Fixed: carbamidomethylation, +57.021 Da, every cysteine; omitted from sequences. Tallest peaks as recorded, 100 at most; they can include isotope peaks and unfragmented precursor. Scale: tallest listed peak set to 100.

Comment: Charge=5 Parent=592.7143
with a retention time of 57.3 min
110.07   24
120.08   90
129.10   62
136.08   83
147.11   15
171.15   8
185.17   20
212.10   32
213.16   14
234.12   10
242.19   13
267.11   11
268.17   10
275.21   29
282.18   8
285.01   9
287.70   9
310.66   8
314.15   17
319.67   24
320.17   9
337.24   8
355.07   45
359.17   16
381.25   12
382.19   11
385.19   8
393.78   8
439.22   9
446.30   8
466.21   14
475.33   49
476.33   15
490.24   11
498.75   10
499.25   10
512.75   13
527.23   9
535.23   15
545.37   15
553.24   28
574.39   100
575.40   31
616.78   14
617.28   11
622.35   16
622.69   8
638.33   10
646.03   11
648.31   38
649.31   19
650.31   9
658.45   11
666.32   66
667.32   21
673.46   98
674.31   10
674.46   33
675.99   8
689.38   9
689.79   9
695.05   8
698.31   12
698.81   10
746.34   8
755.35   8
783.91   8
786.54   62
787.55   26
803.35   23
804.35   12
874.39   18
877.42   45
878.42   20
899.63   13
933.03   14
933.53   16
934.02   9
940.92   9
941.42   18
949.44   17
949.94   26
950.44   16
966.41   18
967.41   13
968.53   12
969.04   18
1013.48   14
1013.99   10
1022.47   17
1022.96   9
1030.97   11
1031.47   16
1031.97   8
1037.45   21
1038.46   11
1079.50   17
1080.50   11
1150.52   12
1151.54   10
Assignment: AQEHSLPNFAGGQHFFEYLLVVSLKK
Assignment confidence: secure, 99%
Modifications: none | Monoisotopic mass: 2958.5392 Da | Explained intensity: 72% | Bond coverage: 15 of 25 | Protein: DENN domain-containing protein 2D (DENND2D, Q9H6A0) | Protein's organism: Homo sapiens | Order not shown by the fragments: A1-H4, G11-E17, S23-L24
Ions assigned: 110.07 [H immonium]; 120.08 [F immonium]; 129.10 [y1-H2O]; 136.08 [Y immonium]; 147.11 [y1]; 185.17 [int(LV-CO)]; 212.10 [int(PN)]; 213.16 [int(LV)]; 242.19 [int(LK)]; 267.11 [int(EH)]; 275.21 [y2]; 287.70 [y5 2+]; 337.24 [y6 2+]; 359.17 [int(PNF)]; 382.19 [b7 2+]; 393.78 [y7 2+]; 439.22 [b8 2+]; 466.21 [b4]; 475.33 [y4]; 476.33 [y4 13C]; 512.75 [b9 2+]; 535.23 [b5-H2O]; 553.24 [b5]; 574.39 [y5]; 575.40 [y5 13C]; 622.35 [y16 3+]; 622.69 [y16 3+ 13C]; 638.33 [a6]; 646.03 [y17 3+]; 648.31 [b6-H2O]; 649.31 [b6-H2O 13C]; 666.32 [b6]; 667.32 [b6 13C]; 673.46 [y6]; 674.46 [y6 13C]; 695.05 [y18 3+]; 746.34 [b7-NH3]; 786.54 [y7]; 787.55 [y7 13C]; 877.42 [b8]; 878.42 [b8 13C]; 899.63 [y8]; 933.03 [y16 2+]; 933.53 [y16 2+ 13C]; 934.02 [y16 2+ 13C2]; 940.92 [b17-NH3 2+]; 941.42 [b17-NH3 2+ 13C]; 949.44 [b17 2+]; 949.94 [b17 2+ 13C]; 950.44 [b17 2+ 13C2]; 968.53 [y17 2+]; 969.04 [y17 2+ 13C]; 1022.47 [b18-NH3 2+]; 1030.97 [b18 2+]; 1031.47 [b18 2+ 13C]; 1031.97 [b18 2+ 13C2]

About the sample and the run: The sample was taken from Homo sapiens. enzyme=trypsin. Precursors were fragmented using HCD.